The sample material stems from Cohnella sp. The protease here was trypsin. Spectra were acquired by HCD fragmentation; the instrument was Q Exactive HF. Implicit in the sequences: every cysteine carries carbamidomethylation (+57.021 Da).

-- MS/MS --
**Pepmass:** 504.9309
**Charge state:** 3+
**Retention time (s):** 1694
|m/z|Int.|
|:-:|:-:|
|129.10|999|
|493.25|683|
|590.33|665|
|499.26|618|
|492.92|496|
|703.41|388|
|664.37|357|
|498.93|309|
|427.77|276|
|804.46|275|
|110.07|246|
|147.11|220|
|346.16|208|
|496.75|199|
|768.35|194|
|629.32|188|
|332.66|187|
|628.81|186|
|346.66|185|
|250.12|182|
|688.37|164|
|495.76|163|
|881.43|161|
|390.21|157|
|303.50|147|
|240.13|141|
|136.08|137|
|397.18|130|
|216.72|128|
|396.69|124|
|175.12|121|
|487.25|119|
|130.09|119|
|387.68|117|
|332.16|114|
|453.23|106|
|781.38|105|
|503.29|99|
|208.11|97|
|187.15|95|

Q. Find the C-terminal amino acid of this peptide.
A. Arginine (R).

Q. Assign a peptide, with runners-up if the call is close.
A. QKDEAHTLSIQSR
Probability correct: 0.99

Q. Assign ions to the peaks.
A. imm. H (110.07), y1 (175.12), b2-NH3 (240.13), b6-H2O^2+ (346.16), b6-NH3^2+ (346.66), y3 (390.21), b7-H2O^2+ (396.69), b7-NH3^2+ (397.18), b8-H2O^2+ (453.23), b9-H2O^2+ (496.75), p-H2O^3+ (498.93), p-NH3^3+ (499.26), y4 (503.29), y5 (590.33), y11^2+ (628.81), y11^2+ isotope (629.32), y6 (703.41), y7 (804.46)

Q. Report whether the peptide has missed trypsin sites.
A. The peptide has 1, after K2.

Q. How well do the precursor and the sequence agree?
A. Calculated m/z 504.9303 implies an error of +1.1 ppm.

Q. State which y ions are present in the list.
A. y1, y3, y4, y5, y6, y7 and y11.

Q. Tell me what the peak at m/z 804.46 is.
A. mz=804.46; ion=y7; description=the last 7 residues (TLSIQSR), charge 1+